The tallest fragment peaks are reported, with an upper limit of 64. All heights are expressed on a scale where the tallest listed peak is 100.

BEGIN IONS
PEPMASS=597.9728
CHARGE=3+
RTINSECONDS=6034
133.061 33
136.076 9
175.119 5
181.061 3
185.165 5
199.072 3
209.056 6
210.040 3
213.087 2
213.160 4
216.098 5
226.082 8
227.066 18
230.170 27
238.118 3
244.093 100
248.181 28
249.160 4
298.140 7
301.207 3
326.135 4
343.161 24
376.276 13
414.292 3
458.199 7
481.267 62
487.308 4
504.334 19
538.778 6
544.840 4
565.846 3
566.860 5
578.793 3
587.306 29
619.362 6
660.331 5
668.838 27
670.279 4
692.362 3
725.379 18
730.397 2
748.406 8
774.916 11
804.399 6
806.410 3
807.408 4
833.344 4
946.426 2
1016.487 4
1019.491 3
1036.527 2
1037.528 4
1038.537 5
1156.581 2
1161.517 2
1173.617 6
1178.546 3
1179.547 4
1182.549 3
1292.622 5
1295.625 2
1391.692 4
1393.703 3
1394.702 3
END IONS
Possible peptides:
1. DQVIYPDGREDQK(+229.16) 0.99
Calculated mass: 1790.9002 Da | Share of listed intensity explained: 70% | Bonds covered: 10 of 12 | Protein: ATP-binding cassette sub-family D member 3 (ABCD3, P28288) | Location: 521-533 | Taxon: Homo sapiens | Observed mass: 1790.897 Da
Peaks accounted for: 244.09 -> b2; 481.27 -> y6^2; 587.31 -> y8^2; 230.17 -> cleaved tag; 668.84 -> y9^2; 343.16 -> b3; 504.33 -> y2; 725.38 -> y10^2; 227.07 -> b2-NH3; 376.28 -> y1; 774.92 -> y11^2; 136.08 -> immonium Y; 748.41 -> y4; 226.08 -> b2-H2O; 458.20 -> internal-DGRE; 538.78 -> y7^2; 619.36 -> y3; 185.17 -> internal-VI-CO; 216.10 -> a2; 660.33 -> y9-NH3^2; 487.31 -> y2-NH3; 670.28 -> internal-PDGRED; 326.14 -> b3-NH3; 213.16 -> internal-VI; 578.79 -> y8-NH3^2; 213.09 -> internal-PD; 730.40 -> y4-H2O; 1156.58 -> y8-NH3

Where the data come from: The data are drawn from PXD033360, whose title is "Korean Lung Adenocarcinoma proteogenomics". Species sampled: Homo sapiens. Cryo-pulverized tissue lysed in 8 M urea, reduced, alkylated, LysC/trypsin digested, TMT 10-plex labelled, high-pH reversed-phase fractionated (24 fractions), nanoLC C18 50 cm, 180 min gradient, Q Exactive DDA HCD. The sample: material: lung tissue; clinical group: never-smoker lung adenocarcinoma without EGFR or ALK alteration; extract: tryptic peptides, high-pH reversed-phase fraction, global proteome; fraction: 22. Digested with trypsin. Setup: Q Exactive, HCD.